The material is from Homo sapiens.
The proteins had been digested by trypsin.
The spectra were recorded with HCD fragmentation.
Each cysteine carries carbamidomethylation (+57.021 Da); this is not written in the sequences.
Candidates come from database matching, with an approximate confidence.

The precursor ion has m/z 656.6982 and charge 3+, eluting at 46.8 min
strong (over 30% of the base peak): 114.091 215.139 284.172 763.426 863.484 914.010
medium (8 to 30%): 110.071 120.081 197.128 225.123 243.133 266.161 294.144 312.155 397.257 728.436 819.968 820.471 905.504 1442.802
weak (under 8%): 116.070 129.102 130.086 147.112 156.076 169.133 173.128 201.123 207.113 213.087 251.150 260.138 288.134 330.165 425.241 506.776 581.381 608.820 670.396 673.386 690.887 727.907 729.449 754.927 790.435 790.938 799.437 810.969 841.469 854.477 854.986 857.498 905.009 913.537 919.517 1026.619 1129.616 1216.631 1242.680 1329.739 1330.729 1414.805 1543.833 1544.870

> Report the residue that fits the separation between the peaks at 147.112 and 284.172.
Difference 137.060, in line with histidine (H) (residue mass 137.059).

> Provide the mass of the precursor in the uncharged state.
The value is 1967.073 Da, the product of (m/z − 1.00728) and 3.

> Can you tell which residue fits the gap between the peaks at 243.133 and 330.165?
gap=87.032; residue=serine (S); residue mass=87.032

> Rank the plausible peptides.
- [Acetyl]-VTSIADRLNVEFALIHK, firm, 99%

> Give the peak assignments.
imm H (110.071) | a1 (114.091) | imm F (120.081) | y1-H2O (129.102) | y1-NH3 (130.086) | y1 (147.112) | internal SI-CO (173.128) | internal SI (201.123) | a2 (215.139) | b2-H2O (225.123) | b2 (243.133) | internal IH (251.150) | y2-H2O (266.161) | y2 (284.172) | b3-H2O (312.155) | b3 (330.165) | y3 (397.257) | b4-H2O (425.241) | b9²⁺ (506.776) | y5 (581.381) | y11²⁺ (670.396) | y12²⁺ (727.907) | y6 (728.436) | y13²⁺ (763.426) | y14-H2O²⁺ (810.969) | y14²⁺ (819.968) | y14²⁺ 13C (820.471) | y15-H2O²⁺ (854.477) | y15-H2O²⁺ 13C (854.986) | y15²⁺ (863.484) | y16-H2O²⁺ (905.009) | y16-NH3²⁺ (905.504) | y16²⁺ (914.010)

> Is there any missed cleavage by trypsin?
Missed after R7; count 1.

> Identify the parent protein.
Ribose-phosphate pyrophosphokinase 2 (PRPS2, P11908), residues 178 to 194.

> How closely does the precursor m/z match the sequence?
With a calculated m/z of 656.7019, the error comes to -5.7 ppm.

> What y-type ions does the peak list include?
y1, y2, y3, y5, y6, y11, y12, y13, y14, y15 and y16.